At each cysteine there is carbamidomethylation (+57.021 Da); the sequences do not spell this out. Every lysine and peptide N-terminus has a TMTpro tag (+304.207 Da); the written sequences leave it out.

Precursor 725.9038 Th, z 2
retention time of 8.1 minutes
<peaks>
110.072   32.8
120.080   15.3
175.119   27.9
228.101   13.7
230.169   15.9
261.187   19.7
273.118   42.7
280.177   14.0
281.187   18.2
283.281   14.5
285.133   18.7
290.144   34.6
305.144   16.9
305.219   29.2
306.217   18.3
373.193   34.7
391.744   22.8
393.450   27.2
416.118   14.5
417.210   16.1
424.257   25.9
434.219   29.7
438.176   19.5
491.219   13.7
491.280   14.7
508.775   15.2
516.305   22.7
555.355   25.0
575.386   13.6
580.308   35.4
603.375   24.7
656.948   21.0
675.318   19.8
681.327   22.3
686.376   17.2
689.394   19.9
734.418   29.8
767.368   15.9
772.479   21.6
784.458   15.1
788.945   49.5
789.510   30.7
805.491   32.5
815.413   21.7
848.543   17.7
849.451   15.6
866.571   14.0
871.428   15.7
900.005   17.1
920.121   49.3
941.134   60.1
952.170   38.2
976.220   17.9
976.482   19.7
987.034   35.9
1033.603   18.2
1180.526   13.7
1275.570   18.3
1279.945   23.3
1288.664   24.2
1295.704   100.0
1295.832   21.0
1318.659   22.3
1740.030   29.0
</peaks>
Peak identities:
y1 175.12
y2 290.14
y4 491.22
y8 976.48
b3 603.38
b4 734.42
y2-NH3 273.12
a3 575.39
Best match: GLQMILNSDR - strong, 90%
Modified residues: only the fixed ones
Molecular formula: C55[13C]7H108N16[15N]2O19S
Error: -0.3 ppm
Intensity explained: 13%
Source protein: T-cell activation inhibitor, mitochondrial (TCAIM, Q8N3R3)
Precursor neutral mass: 1449.793 Da
Order not fixed by the main ion series: G1-L2, N7-S8

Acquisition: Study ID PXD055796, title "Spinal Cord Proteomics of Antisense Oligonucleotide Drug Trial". The material is from Homo sapiens. Sample details: run type: fraction series; material: spinal cord tissue; extract: high-pH reversed-phase peptide fraction; fraction: 05. The proteins were cleaved with trypsin. Mass spectrometer: Orbitrap Astral. Fragmentation method: HCD.